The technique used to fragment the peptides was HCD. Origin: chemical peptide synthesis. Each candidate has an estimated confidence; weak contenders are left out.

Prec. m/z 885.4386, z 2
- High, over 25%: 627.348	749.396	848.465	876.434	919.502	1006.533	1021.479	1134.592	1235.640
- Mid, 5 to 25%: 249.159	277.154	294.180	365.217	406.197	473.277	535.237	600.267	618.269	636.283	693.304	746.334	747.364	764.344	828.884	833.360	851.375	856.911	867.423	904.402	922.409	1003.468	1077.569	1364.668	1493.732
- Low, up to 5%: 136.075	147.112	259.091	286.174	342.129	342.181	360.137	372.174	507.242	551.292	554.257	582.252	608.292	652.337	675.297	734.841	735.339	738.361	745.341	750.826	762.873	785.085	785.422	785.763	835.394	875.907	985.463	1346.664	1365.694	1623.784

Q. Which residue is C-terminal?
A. K, lysine.

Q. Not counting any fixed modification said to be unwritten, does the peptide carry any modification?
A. None to report.

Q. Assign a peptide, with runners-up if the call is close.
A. {"YLEETGASAVPTWAFK": "high"}

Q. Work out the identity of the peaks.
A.
imm. Y: 136.08
y1: 147.11
a2: 249.16
internal-EE: 259.09
b2: 277.15
y2: 294.18
internal-EET-18: 342.13
internal-EET: 360.14
y3: 365.22
internal-LEE: 372.17
b3: 406.20
a4: 507.24
b4: 535.24
y4: 551.29
a5: 608.29
b5-18: 618.27
b5: 636.28
y5: 652.34
b6-18: 675.30
b6: 693.30
y14-18^2+: 738.36
b7-18: 746.33
y14^2+: 747.36
y6: 749.40
b7: 764.34
b8-18: 833.36
y7: 848.47
b8: 851.38
precursor-18^2+: 876.43
b9-18: 904.40
y8: 919.50
b9: 922.41
b10-18: 1003.47
y9: 1006.53
b10: 1021.48
y10: 1077.57
y11: 1134.59
y12: 1235.64
y13-18: 1346.66
y13: 1364.67
y14: 1493.73

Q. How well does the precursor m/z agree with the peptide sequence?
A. Calculation gives m/z 885.4409, hence an error of -2.6 ppm.

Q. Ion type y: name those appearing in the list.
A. y1, y2, y3, y4, y5, y6, y7, y8, y9, y10, y11, y12, y13 and y14.

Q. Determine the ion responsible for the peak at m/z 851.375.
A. Ion: b8. m/z: 851.375. Corresponds to the first 8 residues (YLEETGAS), charge 1+.